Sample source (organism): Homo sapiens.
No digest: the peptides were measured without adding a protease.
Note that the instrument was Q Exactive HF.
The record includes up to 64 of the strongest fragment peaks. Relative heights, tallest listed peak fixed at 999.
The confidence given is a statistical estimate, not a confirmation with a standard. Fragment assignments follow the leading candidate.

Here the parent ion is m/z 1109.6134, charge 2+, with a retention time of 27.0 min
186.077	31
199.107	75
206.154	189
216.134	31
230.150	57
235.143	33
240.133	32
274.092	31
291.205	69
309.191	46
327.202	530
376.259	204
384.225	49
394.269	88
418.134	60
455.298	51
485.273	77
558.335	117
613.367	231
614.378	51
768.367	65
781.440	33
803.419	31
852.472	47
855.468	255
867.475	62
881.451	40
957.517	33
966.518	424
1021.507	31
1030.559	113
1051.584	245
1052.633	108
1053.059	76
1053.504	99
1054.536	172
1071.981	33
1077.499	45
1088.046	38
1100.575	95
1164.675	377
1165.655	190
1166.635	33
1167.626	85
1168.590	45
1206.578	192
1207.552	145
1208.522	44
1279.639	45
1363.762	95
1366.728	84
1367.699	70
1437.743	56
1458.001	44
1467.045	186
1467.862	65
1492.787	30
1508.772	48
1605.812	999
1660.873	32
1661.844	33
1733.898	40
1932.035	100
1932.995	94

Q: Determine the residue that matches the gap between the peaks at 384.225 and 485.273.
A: The observed gap, 101.048, agrees with the residue mass of threonine (T), 101.048.

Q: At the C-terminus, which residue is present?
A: L/I = leucine or isoleucine.

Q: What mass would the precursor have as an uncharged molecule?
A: 2217.212 Da, which is the difference m/z − 1.00728 multiplied by 2.

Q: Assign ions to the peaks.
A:
558.34 → y5
855.47 → y8 +PAE
1051.58 → y10 +PV
1164.68 → y11 +L
1366.73 → y13 +SD
1437.74 → y14 +A
1508.77 → y15 +A
803.42 → y16^2+ +P
867.48 → y17^2+ +K
1932.04 → y19 +PT
966.52 → y19^2+
1030.56 → y20^2+ +K
384.23 → b4
485.27 → b5 +T
613.37 → b6 +K
781.44 → b8 +PA
852.47 → b9 +A
1054.54 → b11 +SD
1167.63 → b12 +L
1363.76 → b14 +PV
1660.87 → b17 +PAE
957.52 → y19-18^2+
240.13 → PAA internal
309.19 → KPT-18 internal
327.20 → KPT internal
455.30 → KPTK internal

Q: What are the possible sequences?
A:
1. SAKPTKPAASDLPVPAEGVRNI: 99%